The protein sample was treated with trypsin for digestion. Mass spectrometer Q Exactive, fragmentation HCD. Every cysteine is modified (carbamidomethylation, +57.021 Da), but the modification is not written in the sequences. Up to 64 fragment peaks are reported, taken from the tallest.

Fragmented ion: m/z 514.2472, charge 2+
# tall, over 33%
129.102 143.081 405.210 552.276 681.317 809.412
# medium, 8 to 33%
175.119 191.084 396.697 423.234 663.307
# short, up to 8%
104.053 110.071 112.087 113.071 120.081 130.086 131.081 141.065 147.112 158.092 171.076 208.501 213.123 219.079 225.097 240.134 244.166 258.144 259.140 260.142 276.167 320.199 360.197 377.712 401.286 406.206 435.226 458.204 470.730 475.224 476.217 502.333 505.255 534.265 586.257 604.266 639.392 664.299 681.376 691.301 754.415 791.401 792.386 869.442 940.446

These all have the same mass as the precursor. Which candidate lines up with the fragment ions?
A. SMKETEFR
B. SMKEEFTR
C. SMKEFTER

B; SMKEEFTR. Tally of matched b and y ions: 9 for A, 11 for B and 9 for C.

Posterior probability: 0.99
Peak annotations:
* 681.317 = y5
* 809.412 = y6
* 552.276 = y4
* 405.210 = y6^2+
* 191.084 = a2
* 175.119 = y1
* 423.234 = y3
* 396.697 = y6-NH3^2+
* 663.307 = y5-H2O
* 219.079 = b2
* 470.730 = y7^2+
* 476.217 = b4
* 792.386 = y6-NH3
* 120.081 = imm F
* 260.142 = internal MK
* 240.134 = internal KE-H2O
* 534.265 = y4-H2O
* 104.053 = imm M
* 158.092 = y1-NH3
* 276.167 = y2
* 259.140 = y2-NH3
* 458.204 = b4-H2O
* 258.144 = internal KE
* 406.206 = y3-NH3
* 791.401 = y6-H2O
* 940.446 = y7
* 112.087 = imm R-NH3